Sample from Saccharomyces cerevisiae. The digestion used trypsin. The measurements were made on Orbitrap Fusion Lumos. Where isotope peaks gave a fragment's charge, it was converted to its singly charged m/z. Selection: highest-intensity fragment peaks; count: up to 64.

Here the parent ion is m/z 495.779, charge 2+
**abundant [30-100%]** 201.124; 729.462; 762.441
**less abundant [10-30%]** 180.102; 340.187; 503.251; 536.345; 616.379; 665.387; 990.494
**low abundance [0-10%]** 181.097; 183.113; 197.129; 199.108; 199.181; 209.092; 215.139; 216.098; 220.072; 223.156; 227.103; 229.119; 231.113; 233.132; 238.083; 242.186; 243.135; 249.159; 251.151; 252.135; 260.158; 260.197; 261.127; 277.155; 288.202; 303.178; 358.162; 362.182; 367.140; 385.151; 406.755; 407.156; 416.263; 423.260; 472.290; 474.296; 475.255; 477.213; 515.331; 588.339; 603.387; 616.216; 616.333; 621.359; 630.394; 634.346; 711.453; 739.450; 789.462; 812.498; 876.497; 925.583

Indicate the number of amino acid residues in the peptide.
Length: 8 residues.

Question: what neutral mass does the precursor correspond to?
It is 989.543 Da, since (m/z − 1.00728) × 2 gives that value.

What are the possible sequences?
DLPELYLK
Reliability: 0.99
Alternative assignments: none

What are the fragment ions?
762.441 (y6+), 201.124 (a2+), 665.387 (y5+), 536.345 (y4+), 503.251 (PELY internal), 340.187 (LPE internal), 227.103 (PE internal), 229.119 (b2+), 423.260 (y3+), 260.197 (y2+), 199.108 (PE-CO internal), 616.333 (PELYL internal), 277.155 (LY internal), 215.139 (EL-CO internal), 209.092 (PE-H2O internal), 243.135 (EL internal), 242.186 (y2-H2O+), 249.159 (LY-CO internal)